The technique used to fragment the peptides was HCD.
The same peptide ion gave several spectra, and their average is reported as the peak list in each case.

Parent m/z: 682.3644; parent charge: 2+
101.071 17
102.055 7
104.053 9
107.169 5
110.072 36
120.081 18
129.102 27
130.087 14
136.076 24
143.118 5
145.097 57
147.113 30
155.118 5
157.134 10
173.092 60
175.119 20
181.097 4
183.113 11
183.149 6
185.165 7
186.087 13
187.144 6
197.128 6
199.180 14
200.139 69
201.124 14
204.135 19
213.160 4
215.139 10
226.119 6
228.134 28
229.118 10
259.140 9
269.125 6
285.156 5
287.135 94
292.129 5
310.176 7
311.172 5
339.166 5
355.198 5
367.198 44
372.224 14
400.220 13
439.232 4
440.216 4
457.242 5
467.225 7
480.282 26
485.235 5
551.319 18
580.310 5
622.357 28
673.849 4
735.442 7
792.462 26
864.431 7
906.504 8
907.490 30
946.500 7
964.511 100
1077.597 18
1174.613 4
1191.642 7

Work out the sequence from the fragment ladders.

The neutral mass is 1362.714 Da for the 2+ precursor at m/z 682.3644.

y series, C-terminal end first, starting from the mass of water plus a proton (19.018):
y1 147.113: +128.095 = K
y2 310.176: +163.063 = Y
y3 367.198: +57.022 = G
y4 480.282: +113.084 = L/I
y5 551.319: +71.037 = A
y6 622.357: +71.038 = A
y7 735.442: +113.085 = L/I
y8 792.462: +57.020 = G
y9 907.490: +115.028 = perhaps D
y10 964.511: +57.021 = G
y11 1077.597: +113.086 = L/I
y12 1191.642: +114.045 = N
From the last y ion up to MH+: 172.08 = maybe A + T; order not shown

Starting from a proton (1.007), the b series reads from the N-terminus:
b2 173.092: +172.085 = maybe A + T; order not shown
b3 287.135: +114.043 = N
b4 400.220: +113.085 = L/I
b5 457.242: +57.022 = G

Reading, N- to C-terminus: [gap 172.085]NLG[gap 115.028]GLAALGYK (unresolved stretches are given as masses). L is written for L/I.

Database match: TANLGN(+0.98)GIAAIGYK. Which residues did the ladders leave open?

172.085 Da is TA, whose residues add up to 172.085.
115.028 Da is N(+0.98), whose residues add up to 115.027.
Total: 1362.714 Da calculated, 1362.714 Da from the precursor.

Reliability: firm, 99%
Fragment ions: y1 (147.113), y2 (310.176), y3 (367.198), y4 (480.282), y5 (551.319), y6 (622.357), y7 (735.442), y8 (792.462), y9 (907.490), y10 (964.511), y11 (1077.597), y12 (1191.642), b2 (173.092), b3 (287.135), b4 (400.220), b5 (457.242), y1-H2O (129.102), y1-NH3 (130.087), y12-NH3 (1174.613), b3-H2O (269.125), b5-H2O (439.232), b5-NH3 (440.216), a2 (145.097), a3 (259.140), a4 (372.224), prec-NH3²⁺ (673.849), internal AN (186.087), internal NL-CO (200.139), internal NL (228.134), internal NLG (285.156), imm(Y) (136.076)